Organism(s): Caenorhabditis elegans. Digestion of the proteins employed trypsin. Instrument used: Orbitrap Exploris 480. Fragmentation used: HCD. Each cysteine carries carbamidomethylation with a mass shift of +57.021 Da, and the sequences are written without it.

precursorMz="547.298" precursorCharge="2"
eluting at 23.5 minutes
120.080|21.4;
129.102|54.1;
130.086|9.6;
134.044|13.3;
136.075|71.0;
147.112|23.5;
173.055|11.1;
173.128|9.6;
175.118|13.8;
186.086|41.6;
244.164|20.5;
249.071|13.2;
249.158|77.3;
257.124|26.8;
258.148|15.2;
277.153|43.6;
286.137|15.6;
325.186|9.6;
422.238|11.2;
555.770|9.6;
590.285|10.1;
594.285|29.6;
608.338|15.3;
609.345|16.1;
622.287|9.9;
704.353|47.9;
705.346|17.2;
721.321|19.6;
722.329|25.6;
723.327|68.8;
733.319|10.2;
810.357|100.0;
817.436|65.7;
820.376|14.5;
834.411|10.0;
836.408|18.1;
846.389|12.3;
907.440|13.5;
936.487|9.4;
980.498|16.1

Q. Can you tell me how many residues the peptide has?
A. 10 amino acid residues.

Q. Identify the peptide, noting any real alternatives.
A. LYISSNATPK
Estimated probability: 0.99

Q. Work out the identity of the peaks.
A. y1-H2O 129.102, y1-NH3 130.086, immonium Y 136.075, y1 147.112, y2 244.164, a2 249.158, b2 277.153, y7 704.353, y8 817.436, y9 980.498

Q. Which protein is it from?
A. Uncharacterized protein F52C9.3 (F52C9.3, Q10123), residues 400 to 409.

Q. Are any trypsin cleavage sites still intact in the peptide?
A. No missed cleavages.

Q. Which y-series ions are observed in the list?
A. y1, y2, y7, y8 and y9.

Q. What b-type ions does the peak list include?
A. b2.